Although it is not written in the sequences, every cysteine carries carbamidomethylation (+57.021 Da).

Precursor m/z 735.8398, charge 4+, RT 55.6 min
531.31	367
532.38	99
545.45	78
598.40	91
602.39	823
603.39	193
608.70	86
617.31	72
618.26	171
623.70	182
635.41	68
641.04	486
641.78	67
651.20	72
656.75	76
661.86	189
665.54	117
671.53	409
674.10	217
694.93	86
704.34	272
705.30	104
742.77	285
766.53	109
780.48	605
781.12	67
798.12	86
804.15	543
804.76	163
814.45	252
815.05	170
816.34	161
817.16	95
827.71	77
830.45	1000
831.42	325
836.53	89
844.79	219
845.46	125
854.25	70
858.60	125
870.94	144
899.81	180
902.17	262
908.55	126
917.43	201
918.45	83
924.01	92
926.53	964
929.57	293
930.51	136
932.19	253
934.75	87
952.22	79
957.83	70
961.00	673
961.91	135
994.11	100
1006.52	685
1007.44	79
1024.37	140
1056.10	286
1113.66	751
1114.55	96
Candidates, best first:
#1 KN[Deamidated]HEMLEGNERYEGYCVDLAAEIAK (low)
#2 KNHEMLEGN[Deamidated]ERYEGYCVDLAAEIAK (very low)
Too few site-determining ions to place the modification firmly.
Observed mass: 2939.330 Da
Fragment annotation, taking the likeliest candidate:
531.31	367 y(5)
532.38	99 y(5) 13C
545.45	78 y(10)^2
598.40	91 ?
602.39	823 y(6)
603.39	193 y(6) 13C
608.70	86 ?
617.31	72 ?
618.26	171 ?
623.70	182 ?
635.41	68 ?
641.04	486 ?
641.78	67 ?
651.20	72 ?
656.75	76 ?
661.86	189 ?
665.54	117 ?
671.53	409 b(16)^3
674.10	217 ?
694.93	86 ?
704.34	272 ?
705.30	104 ?
742.77	285 ?
766.53	109 ?
780.48	605 b(19)^3
781.12	67 ?
798.12	86 ?
804.15	543 b(20)^3
804.76	163 ?
814.45	252 ?
815.05	170 ?
816.34	161 b(13)^2
817.16	95 ?
827.71	77 ?
830.45	1000 y(8)
831.42	325 y(8) 13C
836.53	89 ?
844.79	219 b(14)^2
845.46	125 ?
854.25	70 y(22)^3
858.60	125 ?
870.94	144 ?
899.81	180 ?
902.17	262 ?
908.55	126 ?
917.43	201 ?
918.45	83 ?
924.01	92 ?
926.53	964 b(15)^2
929.57	293 y(9)
930.51	136 y(9) 13C
932.19	253 ?
934.75	87 ?
952.22	79 ?
957.83	70 ?
961.00	673 ?
961.91	135 ?
994.11	100 ?
1006.52	685 b(16)^2
1007.44	79 ?
1024.37	140 ?
1056.10	286 b(17)^2
1113.66	751 b(18)^2
1114.55	96 ?

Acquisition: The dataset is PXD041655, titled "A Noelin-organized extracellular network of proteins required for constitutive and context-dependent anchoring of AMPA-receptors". Species listed for the study: Mus musculus and Rattus norvegicus. Sample details: method: Orbitrap Elite, nanoLC-MS/MS, CID top-10, positive; genotype: wild type; treatment: affinity purification with anti-GluA1-4 antibody mix. The proteins underwent trypsin digestion. Fragmentation mode: CID. Low-resolution MS/MS; allow 0.5 m/z on fragment masses.